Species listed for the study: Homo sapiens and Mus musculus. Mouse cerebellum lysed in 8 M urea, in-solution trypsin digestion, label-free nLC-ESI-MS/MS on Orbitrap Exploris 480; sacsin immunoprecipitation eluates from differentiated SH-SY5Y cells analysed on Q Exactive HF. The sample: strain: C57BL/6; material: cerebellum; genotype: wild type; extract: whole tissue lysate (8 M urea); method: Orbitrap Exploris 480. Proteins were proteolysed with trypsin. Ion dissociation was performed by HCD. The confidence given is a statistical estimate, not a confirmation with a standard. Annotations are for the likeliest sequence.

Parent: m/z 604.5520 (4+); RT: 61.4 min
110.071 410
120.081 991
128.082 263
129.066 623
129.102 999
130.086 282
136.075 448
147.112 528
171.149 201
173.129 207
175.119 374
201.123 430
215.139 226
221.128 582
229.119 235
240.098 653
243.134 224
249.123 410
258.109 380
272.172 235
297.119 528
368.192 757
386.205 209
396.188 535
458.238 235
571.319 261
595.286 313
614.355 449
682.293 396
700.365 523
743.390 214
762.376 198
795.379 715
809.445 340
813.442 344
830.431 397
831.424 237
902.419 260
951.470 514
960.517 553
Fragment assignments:
147.112,y1
902.419,y8
830.431,b7
700.365,b12 2+
129.102,y1-H2O
130.086,y1-NH3
110.071,imm. H
120.081,imm. F
136.075,imm. Y
Proposed peptides:
- GRLYPWGIVEVENPGHCDFVK (about even)